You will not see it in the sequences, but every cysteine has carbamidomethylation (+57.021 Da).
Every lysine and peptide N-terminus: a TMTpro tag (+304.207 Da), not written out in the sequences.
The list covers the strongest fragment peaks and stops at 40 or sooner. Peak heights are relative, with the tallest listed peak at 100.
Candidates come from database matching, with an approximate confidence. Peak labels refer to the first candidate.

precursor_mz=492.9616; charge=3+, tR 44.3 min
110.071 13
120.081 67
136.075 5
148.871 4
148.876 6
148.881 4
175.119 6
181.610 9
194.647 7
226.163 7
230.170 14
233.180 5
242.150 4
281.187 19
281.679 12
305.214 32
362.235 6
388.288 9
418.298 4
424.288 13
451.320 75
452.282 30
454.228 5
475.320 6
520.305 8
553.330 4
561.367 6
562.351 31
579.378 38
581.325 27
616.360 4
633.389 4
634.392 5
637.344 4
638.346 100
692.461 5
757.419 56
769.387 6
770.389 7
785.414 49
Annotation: 638.346 [b3], 451.320 [y1], 120.081 [imm. F], 757.419 [a4], 785.414 [b4], 579.378 [y2], 305.214 [tag ion], 562.351 [y2-17], 452.282 [b1], 581.325 [b2], 424.288 [a1], 281.679 [y2-17^2], 226.163 [y1^2], 561.367 [y2-18], 692.461 [y3], 553.330 [a2], 242.150 [int(IQ)]
Proposed peptides:
1) FEGFIQK, very high
Molecular formula: C58[13C]14H111N11[15N]4O17
Calculated mass: 1475.8633 Da
Precursor mass error: -0.3 ppm
Source protein: Mitochondrial 10-formyltetrahydrofolate dehydrogenase (ALDH1L2, Q3SY69)
Position in protein: 405-411

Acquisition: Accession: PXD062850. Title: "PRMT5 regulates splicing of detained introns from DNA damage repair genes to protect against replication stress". The sample is from Homo sapiens. Proteolysis: trypsin. Tandem mass spectra were obtained on Orbitrap Eclipse by means of HCD fragmentation.